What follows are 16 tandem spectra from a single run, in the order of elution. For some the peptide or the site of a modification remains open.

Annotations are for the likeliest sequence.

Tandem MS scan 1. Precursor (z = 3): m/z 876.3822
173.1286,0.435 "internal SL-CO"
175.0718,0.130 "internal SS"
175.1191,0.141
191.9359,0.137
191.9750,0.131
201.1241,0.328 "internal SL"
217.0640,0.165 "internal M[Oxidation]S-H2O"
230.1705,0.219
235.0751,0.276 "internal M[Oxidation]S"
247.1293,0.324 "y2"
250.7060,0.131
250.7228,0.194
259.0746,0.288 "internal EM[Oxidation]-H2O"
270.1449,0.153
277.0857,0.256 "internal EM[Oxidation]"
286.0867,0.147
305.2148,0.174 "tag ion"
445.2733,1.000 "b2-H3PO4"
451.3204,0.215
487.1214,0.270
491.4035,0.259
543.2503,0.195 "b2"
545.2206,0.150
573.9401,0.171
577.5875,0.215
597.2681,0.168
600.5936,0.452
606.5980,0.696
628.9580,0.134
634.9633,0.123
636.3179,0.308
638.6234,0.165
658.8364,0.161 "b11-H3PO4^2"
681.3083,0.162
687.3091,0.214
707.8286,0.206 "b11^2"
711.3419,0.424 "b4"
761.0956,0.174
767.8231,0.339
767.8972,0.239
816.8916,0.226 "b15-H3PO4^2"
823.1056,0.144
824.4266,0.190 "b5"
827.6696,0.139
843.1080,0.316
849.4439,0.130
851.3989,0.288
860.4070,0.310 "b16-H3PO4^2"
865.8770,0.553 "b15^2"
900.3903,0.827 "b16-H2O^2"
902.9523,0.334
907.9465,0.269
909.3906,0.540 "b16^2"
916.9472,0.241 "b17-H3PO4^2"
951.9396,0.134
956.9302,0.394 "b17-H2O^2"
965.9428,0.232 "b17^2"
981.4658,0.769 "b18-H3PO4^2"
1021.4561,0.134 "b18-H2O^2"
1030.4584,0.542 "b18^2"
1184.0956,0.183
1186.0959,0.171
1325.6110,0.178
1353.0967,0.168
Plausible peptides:
#1 [TMTpro]-AS[Phospho]PALGSGHHDGSGDSLEM[Oxidation]SSLD: 90%
Calculated monoisotopic mass: 2626.1179 Da
Precursor mass error: +2.6 ppm
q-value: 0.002
Termini: one end was not made by the enzyme

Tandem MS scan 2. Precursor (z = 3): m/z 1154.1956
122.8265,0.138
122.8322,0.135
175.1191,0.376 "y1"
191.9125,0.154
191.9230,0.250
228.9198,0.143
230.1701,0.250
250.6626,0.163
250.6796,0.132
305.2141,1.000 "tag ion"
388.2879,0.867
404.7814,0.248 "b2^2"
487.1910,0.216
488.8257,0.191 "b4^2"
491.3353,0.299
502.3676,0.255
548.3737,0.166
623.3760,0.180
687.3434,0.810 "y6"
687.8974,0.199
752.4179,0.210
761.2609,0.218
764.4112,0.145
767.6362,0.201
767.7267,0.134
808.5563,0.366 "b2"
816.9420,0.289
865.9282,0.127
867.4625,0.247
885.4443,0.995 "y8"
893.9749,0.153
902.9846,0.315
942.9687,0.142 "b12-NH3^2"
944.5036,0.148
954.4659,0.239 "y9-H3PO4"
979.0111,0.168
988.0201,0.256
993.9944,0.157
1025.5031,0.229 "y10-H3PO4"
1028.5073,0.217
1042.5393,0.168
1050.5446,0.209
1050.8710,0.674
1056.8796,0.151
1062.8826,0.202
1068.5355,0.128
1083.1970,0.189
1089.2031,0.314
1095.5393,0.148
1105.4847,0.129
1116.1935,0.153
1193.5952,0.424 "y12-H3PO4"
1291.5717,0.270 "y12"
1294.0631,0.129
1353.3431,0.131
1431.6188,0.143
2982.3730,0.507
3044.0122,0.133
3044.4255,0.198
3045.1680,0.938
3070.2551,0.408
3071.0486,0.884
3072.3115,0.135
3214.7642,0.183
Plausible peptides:
#1 [TMTpro]-AK[TMTpro]PAAQS[Phospho]EEETATS[Phospho]PAAS[Phospho]PTPQSAER: 55%
#2 [TMTpro]-AK[TMTpro]PAAQSEEET[Phospho]ATS[Phospho]PAAS[Phospho]PTPQSAER: 15%
#3 [TMTpro]-AK[TMTpro]PAAQSEEETAT[Phospho]S[Phospho]PAAS[Phospho]PTPQSAER: 10%
#4 [TMTpro]-AK[TMTpro]PAAQS[Phospho]EEET[Phospho]ATSPAAS[Phospho]PTPQSAER: 5%
#5 anything else: 15%
The fragments leave the site open.

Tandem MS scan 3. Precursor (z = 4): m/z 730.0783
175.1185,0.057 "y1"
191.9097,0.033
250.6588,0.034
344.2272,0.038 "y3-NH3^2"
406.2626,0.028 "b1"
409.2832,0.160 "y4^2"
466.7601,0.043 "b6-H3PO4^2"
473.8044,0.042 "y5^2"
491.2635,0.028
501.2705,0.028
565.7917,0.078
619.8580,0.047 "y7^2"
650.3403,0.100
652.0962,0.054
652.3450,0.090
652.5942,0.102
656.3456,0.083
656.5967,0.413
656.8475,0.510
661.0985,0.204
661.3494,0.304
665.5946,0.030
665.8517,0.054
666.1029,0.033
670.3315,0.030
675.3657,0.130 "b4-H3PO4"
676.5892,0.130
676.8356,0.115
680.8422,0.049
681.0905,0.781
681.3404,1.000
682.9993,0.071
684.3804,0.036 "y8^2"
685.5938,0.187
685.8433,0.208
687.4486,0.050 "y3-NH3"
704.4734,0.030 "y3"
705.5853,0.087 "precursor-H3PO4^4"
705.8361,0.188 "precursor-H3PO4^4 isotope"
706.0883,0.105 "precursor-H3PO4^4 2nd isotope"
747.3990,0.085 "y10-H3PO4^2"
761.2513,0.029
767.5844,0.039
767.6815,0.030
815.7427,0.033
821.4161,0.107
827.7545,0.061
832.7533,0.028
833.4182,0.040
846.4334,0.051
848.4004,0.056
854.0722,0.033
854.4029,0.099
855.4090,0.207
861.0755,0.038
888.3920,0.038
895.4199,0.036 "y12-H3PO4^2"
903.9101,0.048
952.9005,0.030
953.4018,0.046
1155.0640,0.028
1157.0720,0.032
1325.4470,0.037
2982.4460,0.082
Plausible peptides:
#1 [TMTpro]-TAS[Phospho]ETRS[Phospho]EGS[Phospho]EYEEIPK[TMTpro]R: 65%
#2 [TMTpro]-TASET[Phospho]RS[Phospho]EGS[Phospho]EYEEIPK[TMTpro]R: 20%
#3 anything else: 15%
The fragments leave the site open.

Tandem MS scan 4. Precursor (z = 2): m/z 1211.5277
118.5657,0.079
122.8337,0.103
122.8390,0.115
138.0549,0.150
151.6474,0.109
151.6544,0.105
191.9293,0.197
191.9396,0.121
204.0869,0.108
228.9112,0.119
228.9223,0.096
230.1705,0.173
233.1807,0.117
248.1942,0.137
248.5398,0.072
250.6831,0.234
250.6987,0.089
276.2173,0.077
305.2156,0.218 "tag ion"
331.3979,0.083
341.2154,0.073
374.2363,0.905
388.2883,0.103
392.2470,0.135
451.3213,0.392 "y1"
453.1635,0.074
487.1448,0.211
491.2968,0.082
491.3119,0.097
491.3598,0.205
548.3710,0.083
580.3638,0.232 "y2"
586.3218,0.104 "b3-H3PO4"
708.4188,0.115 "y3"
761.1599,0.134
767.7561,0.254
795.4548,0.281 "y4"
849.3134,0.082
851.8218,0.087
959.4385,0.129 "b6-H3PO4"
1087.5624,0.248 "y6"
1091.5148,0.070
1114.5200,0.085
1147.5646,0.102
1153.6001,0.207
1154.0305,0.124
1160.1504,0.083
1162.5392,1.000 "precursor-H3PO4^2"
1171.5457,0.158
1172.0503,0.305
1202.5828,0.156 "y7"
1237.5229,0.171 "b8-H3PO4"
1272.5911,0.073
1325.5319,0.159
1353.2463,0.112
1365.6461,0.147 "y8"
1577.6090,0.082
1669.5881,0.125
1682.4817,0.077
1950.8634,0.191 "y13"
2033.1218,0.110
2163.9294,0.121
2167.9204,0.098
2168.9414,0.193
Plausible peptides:
#1 [TMTpro]-S[Phospho]PDEEDYDYESQEK[TMTpro]: 99%
Calculated monoisotopic mass: 2421.0394 Da
Precursor mass error: +0.6 ppm
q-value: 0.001
Termini: one end was not made by the enzyme

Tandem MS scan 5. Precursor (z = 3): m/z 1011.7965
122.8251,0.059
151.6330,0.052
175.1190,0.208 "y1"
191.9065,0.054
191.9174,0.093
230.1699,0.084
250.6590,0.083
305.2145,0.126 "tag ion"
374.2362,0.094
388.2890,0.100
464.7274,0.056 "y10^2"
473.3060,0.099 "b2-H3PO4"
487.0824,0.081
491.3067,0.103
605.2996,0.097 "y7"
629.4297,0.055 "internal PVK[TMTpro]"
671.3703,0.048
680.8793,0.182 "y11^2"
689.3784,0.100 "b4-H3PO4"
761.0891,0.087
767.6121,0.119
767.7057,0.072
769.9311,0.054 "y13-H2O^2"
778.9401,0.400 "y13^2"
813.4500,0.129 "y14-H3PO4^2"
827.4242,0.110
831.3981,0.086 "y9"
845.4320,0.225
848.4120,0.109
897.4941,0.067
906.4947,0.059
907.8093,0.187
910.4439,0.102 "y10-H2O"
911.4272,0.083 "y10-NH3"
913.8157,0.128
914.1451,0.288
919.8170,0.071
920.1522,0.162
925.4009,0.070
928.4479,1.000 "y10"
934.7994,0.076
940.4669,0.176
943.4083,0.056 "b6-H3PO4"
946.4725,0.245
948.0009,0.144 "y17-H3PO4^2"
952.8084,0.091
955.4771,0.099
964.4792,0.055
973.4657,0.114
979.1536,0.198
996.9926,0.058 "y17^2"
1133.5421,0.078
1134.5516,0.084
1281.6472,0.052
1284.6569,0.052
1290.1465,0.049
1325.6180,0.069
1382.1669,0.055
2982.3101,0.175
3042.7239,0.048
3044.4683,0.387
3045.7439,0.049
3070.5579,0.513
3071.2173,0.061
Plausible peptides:
#1 [TMTpro]-S[Phospho]VSESS[Phospho]PGDS[Phospho]PVK[TMTpro]PPEGSSGAAR: 35%
#2 [TMTpro]-SVS[Phospho]ESS[Phospho]PGDS[Phospho]PVK[TMTpro]PPEGSSGAAR: 35%
#3 [TMTpro]-SVSES[Phospho]S[Phospho]PGDS[Phospho]PVK[TMTpro]PPEGSSGAAR: 15%
#4 anything else: 15%
The fragments leave the site open.

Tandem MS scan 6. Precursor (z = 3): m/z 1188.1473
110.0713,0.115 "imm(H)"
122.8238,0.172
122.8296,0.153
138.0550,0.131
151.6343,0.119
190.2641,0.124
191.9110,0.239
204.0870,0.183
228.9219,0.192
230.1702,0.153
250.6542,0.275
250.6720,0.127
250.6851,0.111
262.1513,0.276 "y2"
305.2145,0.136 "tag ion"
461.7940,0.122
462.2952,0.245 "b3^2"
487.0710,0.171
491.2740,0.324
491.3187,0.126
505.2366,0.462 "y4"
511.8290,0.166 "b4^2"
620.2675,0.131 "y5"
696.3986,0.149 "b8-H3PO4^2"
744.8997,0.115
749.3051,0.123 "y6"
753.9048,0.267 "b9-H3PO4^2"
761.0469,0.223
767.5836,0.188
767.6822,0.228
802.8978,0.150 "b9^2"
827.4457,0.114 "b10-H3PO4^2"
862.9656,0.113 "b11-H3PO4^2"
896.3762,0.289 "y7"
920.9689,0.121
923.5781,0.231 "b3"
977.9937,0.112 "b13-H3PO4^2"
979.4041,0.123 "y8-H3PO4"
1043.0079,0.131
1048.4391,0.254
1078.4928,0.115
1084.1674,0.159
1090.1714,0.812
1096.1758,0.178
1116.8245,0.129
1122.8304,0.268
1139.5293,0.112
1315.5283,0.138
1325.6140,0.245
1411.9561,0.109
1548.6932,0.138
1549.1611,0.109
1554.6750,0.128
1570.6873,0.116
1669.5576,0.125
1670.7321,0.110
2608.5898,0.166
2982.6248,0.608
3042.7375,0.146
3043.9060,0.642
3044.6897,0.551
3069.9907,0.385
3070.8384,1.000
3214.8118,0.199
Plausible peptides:
#1 [TMTpro]-AK[TMTpro]DVGS[Phospho]ENDFADDEHS[Phospho]T[Phospho]FEDNESR: 90%
Calculated monoisotopic mass: 3561.4145 Da
Precursor mass error: +1.6 ppm
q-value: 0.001

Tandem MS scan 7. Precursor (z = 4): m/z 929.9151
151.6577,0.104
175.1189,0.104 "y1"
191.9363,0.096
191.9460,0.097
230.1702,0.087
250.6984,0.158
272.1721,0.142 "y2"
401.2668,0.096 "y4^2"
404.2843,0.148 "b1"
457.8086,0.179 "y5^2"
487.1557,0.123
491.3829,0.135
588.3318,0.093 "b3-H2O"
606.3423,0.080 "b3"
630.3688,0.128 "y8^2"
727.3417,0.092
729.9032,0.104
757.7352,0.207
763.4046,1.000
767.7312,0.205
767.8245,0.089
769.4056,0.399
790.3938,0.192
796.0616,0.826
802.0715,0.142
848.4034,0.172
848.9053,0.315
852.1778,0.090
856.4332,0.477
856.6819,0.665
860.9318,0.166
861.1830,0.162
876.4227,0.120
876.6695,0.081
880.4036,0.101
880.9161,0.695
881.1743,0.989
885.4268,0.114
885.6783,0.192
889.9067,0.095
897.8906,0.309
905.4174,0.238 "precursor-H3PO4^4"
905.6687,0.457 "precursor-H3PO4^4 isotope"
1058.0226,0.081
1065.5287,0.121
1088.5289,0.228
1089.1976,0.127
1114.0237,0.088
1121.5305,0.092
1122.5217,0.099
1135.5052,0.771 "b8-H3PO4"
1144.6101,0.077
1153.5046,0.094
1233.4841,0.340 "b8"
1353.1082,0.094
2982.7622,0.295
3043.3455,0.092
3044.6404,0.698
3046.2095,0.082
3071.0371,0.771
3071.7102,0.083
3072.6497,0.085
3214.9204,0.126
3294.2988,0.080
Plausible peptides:
#1 [TMTpro]-VSDS[Phospho]ESEDPPRPQAS[Phospho]DS[Phospho]ESEELPK[TMTpro]PR: 60%
#2 [TMTpro]-VSDSES[Phospho]EDPPRPQAS[Phospho]DS[Phospho]ESEELPK[TMTpro]PR: 10%
#3 anything else: 30%
The fragments leave the site open.

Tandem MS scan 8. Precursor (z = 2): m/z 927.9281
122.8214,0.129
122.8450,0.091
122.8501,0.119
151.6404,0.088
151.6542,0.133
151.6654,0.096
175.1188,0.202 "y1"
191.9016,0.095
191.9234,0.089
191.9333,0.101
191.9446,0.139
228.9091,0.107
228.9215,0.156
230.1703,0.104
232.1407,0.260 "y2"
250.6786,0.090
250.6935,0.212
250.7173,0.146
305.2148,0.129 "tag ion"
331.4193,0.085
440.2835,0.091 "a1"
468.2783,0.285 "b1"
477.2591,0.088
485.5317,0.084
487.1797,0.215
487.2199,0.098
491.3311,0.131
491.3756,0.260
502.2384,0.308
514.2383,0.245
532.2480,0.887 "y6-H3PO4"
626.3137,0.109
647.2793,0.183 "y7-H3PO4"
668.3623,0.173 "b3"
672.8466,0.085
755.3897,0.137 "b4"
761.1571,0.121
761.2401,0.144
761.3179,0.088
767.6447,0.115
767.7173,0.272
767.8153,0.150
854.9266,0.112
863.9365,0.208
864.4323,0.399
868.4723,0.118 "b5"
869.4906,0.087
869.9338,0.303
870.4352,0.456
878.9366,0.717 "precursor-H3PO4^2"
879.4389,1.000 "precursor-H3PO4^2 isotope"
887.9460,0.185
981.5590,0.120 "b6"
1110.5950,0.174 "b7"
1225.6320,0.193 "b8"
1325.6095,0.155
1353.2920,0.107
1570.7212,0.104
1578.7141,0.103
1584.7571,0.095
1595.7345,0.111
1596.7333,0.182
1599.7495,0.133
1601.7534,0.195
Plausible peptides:
#1 [TMTpro]-YAESILEN[Deamidated]GS[Phospho]SSGR: 90%
Calculated monoisotopic mass: 1853.8369 Da
Precursor mass error: +2.6 ppm

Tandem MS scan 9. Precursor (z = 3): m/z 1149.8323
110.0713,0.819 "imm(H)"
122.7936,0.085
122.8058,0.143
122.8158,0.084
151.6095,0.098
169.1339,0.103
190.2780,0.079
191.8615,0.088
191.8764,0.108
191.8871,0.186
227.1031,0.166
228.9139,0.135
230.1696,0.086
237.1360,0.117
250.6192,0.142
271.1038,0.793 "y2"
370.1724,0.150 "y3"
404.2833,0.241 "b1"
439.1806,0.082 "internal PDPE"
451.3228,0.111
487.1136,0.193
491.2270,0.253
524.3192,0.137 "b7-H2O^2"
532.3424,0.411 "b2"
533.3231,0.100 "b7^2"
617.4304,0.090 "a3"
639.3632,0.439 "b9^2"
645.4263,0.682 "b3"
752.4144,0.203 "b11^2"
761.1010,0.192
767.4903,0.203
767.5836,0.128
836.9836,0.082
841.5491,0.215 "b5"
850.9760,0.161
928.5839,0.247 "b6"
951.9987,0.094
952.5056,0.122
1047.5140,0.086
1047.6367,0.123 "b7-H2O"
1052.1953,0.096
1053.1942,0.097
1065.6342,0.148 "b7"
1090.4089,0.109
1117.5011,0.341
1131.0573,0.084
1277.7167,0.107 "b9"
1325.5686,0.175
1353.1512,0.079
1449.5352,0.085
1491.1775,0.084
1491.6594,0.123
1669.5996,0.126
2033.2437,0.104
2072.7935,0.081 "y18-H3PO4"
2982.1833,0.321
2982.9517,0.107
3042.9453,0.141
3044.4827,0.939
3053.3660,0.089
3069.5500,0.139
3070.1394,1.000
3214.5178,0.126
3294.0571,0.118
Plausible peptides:
#1 [TMTpro]-VQIPVSHPDPEPVSDNEDDS[Phospho]YDEEVHD: 70%
#2 [TMTpro]-VQIPVSHPDPEPVS[Phospho]DNEDDSYDEEVHD: 20%
The fragments leave the site open.

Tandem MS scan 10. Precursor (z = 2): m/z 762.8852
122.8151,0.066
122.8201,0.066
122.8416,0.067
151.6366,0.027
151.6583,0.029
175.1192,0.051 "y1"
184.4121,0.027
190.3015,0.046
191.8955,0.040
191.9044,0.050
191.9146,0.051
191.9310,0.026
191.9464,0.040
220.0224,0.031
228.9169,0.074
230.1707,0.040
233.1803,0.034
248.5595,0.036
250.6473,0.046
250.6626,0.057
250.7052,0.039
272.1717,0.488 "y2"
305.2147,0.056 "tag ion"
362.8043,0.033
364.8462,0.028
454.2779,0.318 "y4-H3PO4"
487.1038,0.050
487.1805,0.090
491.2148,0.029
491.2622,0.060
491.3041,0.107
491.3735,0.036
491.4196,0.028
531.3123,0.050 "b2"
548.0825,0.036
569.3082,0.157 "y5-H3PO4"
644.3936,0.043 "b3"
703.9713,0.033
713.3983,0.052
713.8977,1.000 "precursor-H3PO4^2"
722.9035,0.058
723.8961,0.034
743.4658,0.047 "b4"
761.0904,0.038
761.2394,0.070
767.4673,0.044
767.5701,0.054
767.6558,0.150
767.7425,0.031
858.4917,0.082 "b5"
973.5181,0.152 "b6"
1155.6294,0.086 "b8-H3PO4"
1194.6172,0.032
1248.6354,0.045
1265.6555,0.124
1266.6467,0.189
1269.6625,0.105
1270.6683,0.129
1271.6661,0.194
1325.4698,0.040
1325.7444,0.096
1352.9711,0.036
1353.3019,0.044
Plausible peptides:
#1 [TMTpro]-PELVDDLS[Phospho]PR: 99%
Calculated monoisotopic mass: 1523.7557 Da
Precursor mass error: +0.1 ppm
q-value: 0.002
Termini: one end was not made by the enzyme

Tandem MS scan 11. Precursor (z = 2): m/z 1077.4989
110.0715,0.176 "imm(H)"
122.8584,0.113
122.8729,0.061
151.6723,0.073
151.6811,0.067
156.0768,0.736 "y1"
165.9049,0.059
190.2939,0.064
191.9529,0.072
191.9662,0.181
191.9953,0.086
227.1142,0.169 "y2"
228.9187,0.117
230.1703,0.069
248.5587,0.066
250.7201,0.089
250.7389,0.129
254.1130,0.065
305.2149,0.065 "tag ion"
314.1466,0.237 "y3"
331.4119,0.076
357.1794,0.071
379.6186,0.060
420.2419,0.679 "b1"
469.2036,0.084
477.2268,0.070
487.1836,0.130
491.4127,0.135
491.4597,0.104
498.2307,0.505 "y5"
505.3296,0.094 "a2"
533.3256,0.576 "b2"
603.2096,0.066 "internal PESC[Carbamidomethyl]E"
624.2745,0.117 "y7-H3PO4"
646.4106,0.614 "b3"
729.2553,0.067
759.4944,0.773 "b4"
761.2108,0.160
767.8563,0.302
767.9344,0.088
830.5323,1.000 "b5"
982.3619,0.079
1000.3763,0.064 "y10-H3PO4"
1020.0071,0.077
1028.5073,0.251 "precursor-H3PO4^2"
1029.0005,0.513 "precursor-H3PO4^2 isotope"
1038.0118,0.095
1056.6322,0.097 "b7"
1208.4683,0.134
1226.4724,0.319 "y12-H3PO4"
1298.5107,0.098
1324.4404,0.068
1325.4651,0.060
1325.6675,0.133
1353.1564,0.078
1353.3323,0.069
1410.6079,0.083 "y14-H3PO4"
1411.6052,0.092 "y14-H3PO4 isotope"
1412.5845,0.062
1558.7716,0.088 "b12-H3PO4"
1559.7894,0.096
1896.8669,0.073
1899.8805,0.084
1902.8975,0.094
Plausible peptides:
#1 [TMTpro]-DIILAPESC[Carbamidomethyl]EGS[Phospho]PSSAH: 90%
#2 [TMTpro]-DIILAPES[Phospho]C[Carbamidomethyl]EGSPSSAH: 5%
The fragments leave the site open.
Calculated monoisotopic mass: 2152.9673 Da
Precursor mass error: +7.4 ppm
Termini: one end was not made by the enzyme

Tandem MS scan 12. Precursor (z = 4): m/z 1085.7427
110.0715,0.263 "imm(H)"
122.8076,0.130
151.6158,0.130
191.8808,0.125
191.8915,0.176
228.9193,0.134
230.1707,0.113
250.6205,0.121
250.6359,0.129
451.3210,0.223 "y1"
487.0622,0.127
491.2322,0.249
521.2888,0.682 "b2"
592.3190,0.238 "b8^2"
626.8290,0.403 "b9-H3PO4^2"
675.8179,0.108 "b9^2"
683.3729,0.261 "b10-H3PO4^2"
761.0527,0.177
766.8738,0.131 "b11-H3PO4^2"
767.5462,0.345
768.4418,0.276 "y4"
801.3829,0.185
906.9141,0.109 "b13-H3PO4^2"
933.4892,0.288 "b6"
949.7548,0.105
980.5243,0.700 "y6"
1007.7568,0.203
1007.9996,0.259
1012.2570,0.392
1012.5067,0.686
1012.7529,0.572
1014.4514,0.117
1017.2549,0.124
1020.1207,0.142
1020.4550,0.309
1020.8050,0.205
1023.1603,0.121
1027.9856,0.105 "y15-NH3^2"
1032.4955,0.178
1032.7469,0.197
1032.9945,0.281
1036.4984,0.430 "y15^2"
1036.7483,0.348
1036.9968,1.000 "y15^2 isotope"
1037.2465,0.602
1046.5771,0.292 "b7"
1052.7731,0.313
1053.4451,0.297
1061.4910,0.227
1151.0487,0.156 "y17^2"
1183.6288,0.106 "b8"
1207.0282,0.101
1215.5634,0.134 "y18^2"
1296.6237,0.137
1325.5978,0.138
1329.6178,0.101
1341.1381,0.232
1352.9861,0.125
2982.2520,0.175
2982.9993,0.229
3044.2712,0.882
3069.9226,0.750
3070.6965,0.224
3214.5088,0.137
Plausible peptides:
#1 [TMTpro]-TDPSLDLHS[Phospho]LS[Phospho]S[Phospho]IETQPAQEEHREDPDSETK[TMTpro]: 90%
Calculated monoisotopic mass: 4338.9105 Da
Precursor mass error: +7.2 ppm
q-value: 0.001

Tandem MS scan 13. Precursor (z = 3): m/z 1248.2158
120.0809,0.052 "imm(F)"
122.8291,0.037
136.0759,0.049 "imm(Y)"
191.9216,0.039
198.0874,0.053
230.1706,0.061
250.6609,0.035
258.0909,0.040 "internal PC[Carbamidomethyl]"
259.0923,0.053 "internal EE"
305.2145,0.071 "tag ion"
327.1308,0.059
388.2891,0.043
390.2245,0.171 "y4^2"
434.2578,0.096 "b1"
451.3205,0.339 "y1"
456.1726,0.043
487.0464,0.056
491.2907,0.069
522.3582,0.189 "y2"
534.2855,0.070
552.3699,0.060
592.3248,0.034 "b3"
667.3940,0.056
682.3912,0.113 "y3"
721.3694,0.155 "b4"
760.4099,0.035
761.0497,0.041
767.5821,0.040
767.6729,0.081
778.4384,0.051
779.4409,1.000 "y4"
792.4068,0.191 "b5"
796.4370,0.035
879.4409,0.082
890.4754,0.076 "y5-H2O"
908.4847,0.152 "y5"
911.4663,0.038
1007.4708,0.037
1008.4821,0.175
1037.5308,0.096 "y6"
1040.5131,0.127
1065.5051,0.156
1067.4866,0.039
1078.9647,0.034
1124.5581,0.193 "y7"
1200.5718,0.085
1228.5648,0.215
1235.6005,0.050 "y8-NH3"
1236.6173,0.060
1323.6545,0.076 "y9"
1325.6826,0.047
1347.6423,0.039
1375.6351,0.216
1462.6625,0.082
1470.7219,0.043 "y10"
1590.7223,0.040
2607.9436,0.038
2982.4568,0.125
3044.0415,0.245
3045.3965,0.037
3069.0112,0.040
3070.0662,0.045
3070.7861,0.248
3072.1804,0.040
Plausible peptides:
#1 [TMTpro]-EGTQ[Deamidated]AS[Phospho]EGYFSQSQEEEFAQSEEPC[Carbamidomethyl]AK[TMTpro]: 90%
Calculated monoisotopic mass: 3741.6163 Da
Precursor mass error: +2.5 ppm

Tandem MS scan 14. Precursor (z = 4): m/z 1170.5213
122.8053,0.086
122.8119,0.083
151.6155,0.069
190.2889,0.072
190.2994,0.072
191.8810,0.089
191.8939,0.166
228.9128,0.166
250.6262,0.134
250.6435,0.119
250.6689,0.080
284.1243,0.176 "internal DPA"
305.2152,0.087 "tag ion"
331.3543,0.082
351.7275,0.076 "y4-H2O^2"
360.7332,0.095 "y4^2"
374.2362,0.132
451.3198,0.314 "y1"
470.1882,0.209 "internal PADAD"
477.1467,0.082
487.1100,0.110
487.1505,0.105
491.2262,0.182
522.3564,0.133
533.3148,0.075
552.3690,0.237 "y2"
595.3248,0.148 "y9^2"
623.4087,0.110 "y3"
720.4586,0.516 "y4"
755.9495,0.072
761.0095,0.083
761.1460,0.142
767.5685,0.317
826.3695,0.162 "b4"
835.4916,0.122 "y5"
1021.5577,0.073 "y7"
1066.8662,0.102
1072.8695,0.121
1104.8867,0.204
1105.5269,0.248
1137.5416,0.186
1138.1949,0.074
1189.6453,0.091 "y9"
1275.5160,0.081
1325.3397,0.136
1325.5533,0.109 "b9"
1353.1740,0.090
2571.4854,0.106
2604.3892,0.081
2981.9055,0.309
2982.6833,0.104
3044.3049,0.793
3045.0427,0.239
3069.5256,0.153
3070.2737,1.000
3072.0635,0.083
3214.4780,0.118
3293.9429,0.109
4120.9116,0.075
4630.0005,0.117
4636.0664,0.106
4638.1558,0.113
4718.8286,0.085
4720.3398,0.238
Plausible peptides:
#1 [TMTpro]-S[Phospho]PEQPAESDT[Phospho]PSELELS[Phospho]GHGPAAEASGAAGDPADADPATK[TMTpro]: 15%
#2 [TMTpro]-S[Phospho]PEQPAESDT[Phospho]PSELELSGHGPAAEAS[Phospho]GAAGDPADADPATK[TMTpro]: 15%
#3 [TMTpro]-S[Phospho]PEQPAESDT[Phospho]PS[Phospho]ELELSGHGPAAEASGAAGDPADADPATK[TMTpro]: 10%
#4 anything else: 60%
The fragments leave the site open.

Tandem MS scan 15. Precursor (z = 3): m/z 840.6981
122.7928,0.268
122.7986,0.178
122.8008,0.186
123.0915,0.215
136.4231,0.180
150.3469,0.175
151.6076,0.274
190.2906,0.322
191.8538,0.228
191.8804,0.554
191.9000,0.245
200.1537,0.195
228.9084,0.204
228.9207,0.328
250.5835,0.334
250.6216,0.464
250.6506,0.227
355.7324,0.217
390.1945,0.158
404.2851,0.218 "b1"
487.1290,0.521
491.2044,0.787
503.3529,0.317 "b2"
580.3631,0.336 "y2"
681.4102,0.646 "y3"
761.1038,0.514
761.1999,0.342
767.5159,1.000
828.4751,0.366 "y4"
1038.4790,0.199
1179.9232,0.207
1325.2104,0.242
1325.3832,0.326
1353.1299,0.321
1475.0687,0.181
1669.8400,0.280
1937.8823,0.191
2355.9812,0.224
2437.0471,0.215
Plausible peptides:
#1 [TMTpro]-VVS[Phospho]S[Phospho]TS[Phospho]EEEEAFTEK[TMTpro]: 30%
#2 [TMTpro]-VVS[Phospho]S[Phospho]T[Phospho]SEEEEAFTEK[TMTpro]: 15%
#3 [TMTpro]-VVSS[Phospho]T[Phospho]S[Phospho]EEEEAFTEK[TMTpro]: 15%
#4 [TMTpro]-VVS[Phospho]ST[Phospho]S[Phospho]EEEEAFTEK[TMTpro]: 15%
#5 anything else: 25%
The fragments leave the site open.

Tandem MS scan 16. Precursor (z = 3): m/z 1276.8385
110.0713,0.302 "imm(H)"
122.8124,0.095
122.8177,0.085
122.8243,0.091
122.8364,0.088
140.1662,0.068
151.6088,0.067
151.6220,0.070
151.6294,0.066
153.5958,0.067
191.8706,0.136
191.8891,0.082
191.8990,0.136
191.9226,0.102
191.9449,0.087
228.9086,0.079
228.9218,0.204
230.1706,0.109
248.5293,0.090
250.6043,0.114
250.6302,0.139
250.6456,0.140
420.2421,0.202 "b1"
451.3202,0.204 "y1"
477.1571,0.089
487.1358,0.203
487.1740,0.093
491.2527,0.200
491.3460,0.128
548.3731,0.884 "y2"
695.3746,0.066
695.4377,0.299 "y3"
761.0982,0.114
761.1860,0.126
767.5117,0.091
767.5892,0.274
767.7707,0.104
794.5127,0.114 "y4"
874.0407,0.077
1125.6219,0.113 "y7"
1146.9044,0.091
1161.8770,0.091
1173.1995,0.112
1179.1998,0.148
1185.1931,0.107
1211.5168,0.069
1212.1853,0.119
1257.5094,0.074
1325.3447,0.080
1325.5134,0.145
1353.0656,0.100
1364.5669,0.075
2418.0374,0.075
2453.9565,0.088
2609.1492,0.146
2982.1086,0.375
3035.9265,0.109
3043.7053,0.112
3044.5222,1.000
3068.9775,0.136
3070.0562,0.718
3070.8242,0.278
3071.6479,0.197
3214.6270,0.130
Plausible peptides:
#1 [TMTpro]-DS[Phospho]ENS[Phospho]S[Phospho]EEEFFDAHEGFSDSDEVFPK[TMTpro]: 15%
#2 [TMTpro]-DSENS[Phospho]S[Phospho]EEEFFDAHEGFS[Phospho]DSDEVFPK[TMTpro]: 15%
#3 [TMTpro]-DS[Phospho]ENS[Phospho]SEEEFFDAHEGFS[Phospho]DSDEVFPK[TMTpro]: 10%
#4 [TMTpro]-DS[Phospho]ENSS[Phospho]EEEFFDAHEGFS[Phospho]DSDEVFPK[TMTpro]: 5%
#5 anything else: 55%
The fragments leave the site open.

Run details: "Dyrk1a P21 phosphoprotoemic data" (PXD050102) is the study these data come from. Organism of origin: Mus musculus. Conditions of this sample: material: whole brain; time: postnatal day 21; extract: phosphopeptide immunoaffinity enrichment. The digestion used trypsin. Instrument: Orbitrap Fusion (fragmentation by HCD).